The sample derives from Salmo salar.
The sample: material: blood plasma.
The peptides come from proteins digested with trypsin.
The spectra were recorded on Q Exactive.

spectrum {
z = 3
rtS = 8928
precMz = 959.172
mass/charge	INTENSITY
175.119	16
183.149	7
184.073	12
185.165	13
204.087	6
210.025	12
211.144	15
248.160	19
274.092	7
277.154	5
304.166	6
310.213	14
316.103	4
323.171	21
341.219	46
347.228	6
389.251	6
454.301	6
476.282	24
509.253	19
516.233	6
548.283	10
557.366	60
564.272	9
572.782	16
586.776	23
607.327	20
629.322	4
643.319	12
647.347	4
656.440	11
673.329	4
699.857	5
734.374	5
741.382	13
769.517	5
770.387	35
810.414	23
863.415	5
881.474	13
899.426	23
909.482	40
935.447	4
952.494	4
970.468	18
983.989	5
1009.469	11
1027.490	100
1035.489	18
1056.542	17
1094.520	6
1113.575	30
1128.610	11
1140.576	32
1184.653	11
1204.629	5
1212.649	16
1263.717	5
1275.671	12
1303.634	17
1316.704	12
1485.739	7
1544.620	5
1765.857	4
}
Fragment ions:
175.119 y1
304.166 y5²⁺
341.219 int LVQ
389.251 y3
454.301 int LVQL
476.282 y4
516.233 int PTTTD
607.327 y5
643.319 y11-H2O²⁺
699.857 y12-H2O²⁺
770.387 y6
899.426 y7
970.468 y8
1009.469 y9-H2O
1027.490 y9
1140.576 y10
1303.634 y11
1765.857 y15
ID: QKLVQLPTTTDSFLYLGAEYMSTIR, probability 90%
PTMs: none | Formula: C130H207N31O40S | Calculated monoisotopic mass: 2874.4837 Da | Share of listed intensity explained: 40% | Bond coverage: 11 of 24 | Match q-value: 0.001 | Specificity: one end was not made by the enzyme